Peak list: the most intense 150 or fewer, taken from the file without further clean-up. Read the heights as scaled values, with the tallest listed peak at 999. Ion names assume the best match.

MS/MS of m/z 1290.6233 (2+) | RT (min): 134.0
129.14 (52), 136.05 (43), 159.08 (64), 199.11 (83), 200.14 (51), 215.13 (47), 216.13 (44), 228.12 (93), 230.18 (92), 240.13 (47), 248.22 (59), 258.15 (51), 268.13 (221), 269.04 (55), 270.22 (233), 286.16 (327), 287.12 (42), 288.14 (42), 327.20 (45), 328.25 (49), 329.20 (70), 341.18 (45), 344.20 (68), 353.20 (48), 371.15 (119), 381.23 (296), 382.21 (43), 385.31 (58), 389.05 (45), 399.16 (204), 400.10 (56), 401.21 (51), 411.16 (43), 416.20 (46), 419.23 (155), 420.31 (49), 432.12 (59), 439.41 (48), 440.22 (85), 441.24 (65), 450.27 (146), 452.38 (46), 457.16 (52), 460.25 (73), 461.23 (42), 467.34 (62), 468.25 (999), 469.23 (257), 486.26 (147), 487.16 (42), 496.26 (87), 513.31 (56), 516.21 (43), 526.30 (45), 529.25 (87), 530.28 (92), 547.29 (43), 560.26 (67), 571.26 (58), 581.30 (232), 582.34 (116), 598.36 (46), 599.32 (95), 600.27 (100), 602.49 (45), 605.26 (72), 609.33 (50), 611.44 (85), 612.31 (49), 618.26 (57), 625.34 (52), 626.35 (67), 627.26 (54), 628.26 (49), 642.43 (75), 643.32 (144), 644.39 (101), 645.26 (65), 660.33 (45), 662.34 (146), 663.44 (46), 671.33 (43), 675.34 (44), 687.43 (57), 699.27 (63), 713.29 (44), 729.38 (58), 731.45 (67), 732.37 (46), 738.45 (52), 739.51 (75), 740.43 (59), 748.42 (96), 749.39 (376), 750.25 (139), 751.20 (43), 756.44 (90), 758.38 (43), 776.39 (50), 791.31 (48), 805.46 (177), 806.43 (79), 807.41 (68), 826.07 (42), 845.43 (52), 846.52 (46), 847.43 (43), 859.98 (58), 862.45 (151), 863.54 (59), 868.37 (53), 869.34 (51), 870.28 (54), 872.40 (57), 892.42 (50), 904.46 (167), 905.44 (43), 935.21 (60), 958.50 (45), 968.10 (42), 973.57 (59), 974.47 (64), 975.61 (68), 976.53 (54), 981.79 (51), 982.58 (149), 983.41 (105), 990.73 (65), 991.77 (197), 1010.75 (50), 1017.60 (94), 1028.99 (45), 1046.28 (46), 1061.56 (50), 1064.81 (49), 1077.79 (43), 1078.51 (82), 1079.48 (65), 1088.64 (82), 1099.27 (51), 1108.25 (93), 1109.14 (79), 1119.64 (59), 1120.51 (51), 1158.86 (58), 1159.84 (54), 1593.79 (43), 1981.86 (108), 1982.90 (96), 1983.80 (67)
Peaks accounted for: y1-18 = 129.14, immonium W = 159.08, b2 = 199.11, y2-18 = 230.18, y2 = 248.22, a3 = 258.15, b3-18 = 268.13, b3 = 286.16, y3-18 = 344.20, a4 = 371.15, b4-18 = 381.23, b4 = 399.16, b4 13C = 400.10, y4 = 419.23, y4 13C = 420.31, b5-18 = 468.25, b5-18 13C = 469.23, b5 = 486.26, b5 13C = 487.16, a6 = 571.26, b6-18 = 581.30, b6-18 13C = 582.34, b6 = 599.32, y5 = 605.26, y6 = 662.34, y6 13C = 663.44, y7-18 = 731.45, y7 = 749.39, y7 13C = 750.25, y8-17 = 845.43, y8 = 862.45, y8 13C = 863.54, y18^2 = 892.42, y9-17 = 958.50, y9 = 975.61, y9 13C = 976.53, y20-18^2 = 982.58, y20^2 = 991.77, y10-17 = 1061.56, y10 = 1078.51, y10 13C = 1079.48, y16 = 1593.79, y20 = 1981.86, y20 13C = 1982.90
Putative peptide: [+27.9949]-VASISLPTSCASAGTQCLISGWGNTK, possible, 40%

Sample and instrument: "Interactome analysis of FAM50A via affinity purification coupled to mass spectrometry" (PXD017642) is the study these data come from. Sample source (organism): Homo sapiens. Experimental condition: strain: HEK-293T/17; material: cells, whole-cell extract; extract: streptavidin affinity purification, on-bead tryptic digest. Digestion of the proteins employed trypsin. The spectra come from Orbitrap Fusion, and fragmentation was by HCD. Expect fragment mass errors of up to 0.5 m/z.